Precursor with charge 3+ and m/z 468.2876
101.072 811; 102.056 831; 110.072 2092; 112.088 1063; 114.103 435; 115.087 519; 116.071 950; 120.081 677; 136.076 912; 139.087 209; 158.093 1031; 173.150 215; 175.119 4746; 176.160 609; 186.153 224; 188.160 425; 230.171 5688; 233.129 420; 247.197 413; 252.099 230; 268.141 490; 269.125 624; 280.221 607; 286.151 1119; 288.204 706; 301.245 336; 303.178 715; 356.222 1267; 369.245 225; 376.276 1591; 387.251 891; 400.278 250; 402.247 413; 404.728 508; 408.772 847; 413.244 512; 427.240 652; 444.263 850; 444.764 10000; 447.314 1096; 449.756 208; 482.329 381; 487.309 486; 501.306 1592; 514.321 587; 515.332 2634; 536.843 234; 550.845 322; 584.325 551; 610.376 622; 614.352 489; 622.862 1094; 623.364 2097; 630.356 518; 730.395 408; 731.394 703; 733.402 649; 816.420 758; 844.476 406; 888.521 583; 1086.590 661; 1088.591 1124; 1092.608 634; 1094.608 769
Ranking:
  [TMT6plex]-K[TMT6plex]GEDLVQR (99%)
Chemical formula: C55[13C]8H109N15[15N]2O18 | Calculated monoisotopic mass: 1401.8346 Da | Error: +4.6 ppm | Bond coverage: 6 of 7 | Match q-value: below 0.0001 | Protein match: Utrophin (Utrn, E9Q6R7) | Organism: Mus musculus | Residues the ladder does not order: G2-E3
Ion assignments:
444.76 → b4++
230.17 → cleaved tag
175.12 → y1+
515.33 → y4+
501.31 → b5++
286.15 → y2-NH3+
112.09 → immonium R-NH3
158.09 → y1-NH3+
387.25 → b3++
102.06 → immonium E
101.07 → immonium Q
816.42 → y7+
303.18 → y2+
888.52 → b4+
630.36 → y5+
402.25 → y3+
550.85 → b6++

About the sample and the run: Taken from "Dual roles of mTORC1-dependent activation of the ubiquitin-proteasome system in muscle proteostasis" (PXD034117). The sample under study is from Mus musculus. Gastrocnemius or tibialis anterior lysed in SDC, trypsin digested, TMT 10-plex labeled, high-pH fractionated into 12 fractions; nanoLC (EASY-nLC 1000, C18, 90 min gradient) on Q Exactive HF, HCD. Recorded for this sample: material: skeletal muscle. The digestion used trypsin. The mass spectrometer was Q Exactive HF.